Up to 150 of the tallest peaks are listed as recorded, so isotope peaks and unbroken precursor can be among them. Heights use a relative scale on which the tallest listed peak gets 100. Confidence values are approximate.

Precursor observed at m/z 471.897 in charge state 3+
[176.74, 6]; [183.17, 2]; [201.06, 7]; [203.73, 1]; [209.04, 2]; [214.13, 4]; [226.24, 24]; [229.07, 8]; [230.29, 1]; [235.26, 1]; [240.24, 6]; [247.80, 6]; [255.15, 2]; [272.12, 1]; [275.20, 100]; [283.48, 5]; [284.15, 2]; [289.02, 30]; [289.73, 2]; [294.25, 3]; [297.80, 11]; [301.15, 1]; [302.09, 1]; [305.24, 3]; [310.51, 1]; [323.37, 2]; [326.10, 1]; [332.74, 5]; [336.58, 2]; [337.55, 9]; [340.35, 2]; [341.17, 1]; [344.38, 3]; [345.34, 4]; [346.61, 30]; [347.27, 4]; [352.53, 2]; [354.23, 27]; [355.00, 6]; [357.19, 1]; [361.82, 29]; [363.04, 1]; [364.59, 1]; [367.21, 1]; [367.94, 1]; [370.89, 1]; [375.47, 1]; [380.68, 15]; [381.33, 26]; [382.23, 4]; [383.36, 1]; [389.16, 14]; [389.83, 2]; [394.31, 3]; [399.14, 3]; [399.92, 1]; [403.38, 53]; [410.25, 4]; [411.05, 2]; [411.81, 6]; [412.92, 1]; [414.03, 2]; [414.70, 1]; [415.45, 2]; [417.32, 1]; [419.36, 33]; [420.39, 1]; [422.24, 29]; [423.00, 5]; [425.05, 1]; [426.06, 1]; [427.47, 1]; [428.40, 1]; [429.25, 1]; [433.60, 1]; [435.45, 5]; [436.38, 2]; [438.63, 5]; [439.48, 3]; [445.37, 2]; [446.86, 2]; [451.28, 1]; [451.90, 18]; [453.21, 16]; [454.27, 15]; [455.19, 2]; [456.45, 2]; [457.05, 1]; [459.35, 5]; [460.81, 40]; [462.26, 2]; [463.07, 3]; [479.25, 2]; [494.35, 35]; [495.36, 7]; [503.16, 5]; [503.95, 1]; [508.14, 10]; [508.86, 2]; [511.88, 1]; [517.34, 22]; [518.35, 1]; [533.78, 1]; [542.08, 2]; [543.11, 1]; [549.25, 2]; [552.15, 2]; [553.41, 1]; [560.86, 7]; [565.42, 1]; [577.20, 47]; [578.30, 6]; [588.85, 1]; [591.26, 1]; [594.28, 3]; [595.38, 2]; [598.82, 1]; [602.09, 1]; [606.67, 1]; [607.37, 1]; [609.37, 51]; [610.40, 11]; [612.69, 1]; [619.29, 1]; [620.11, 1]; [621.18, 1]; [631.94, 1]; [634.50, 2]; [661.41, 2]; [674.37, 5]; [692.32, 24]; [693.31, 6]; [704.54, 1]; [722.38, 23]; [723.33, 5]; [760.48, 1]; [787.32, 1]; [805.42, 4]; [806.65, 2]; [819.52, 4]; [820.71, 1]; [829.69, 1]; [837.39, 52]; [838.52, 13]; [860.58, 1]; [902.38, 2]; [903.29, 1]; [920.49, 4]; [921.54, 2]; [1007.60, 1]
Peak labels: 294.25 (y2) | 381.33 (y3) | 494.35 (y4) | 609.37 (y5) | 722.38 (y6) | 361.82 (y6++) | 837.39 (y7) | 419.36 (y7++) | 453.21 (y11+++) | 214.13 (b2) | 577.20 (b5) | 289.02 (b5++) | 692.32 (b6) | 346.61 (b6++) | 805.42 (b7) | 403.38 (b7++) | 920.49 (b8) | 460.81 (b8++) | 560.86 (b10++) | 634.50 (b11++) | 594.28 (b6-H3PO4) | 297.80 (b6-H3PO4++) | 354.23 (b7-H3PO4++) | 411.81 (b8-H3PO4++) | 451.90 (b8-H2O++) | 517.34 (y9++ or b9++) | 382.23 (y3 isotope) | 495.36 (y4 isotope) | 578.30 (b5 isotope) | 595.38 (b6-H3PO4 isotope) | 610.40 (y5 isotope) | 693.31 (b6 isotope) | 723.33 (y6 isotope) | 838.52 (y7 isotope) | 921.54 (b8 isotope)
Top hit: GRS[+79.9663]PVDLDISFK [99%]
Mods: phosphorylation on S3
Share of listed intensity explained: 60%
Cleavages seen: 9 of 11
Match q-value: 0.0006

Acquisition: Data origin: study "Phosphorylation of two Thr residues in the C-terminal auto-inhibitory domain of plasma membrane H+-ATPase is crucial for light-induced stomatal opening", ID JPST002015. The biological source of the sample is Arabidopsis thaliana. The sample: material: guard cell protoplasts; extract: phosphopeptides (HAMMOC enrichment). Enzyme: trypsin. The peptides were measured on LTQ Orbitrap. Fragments were measured at unit resolution, so match them within 0.5 m/z.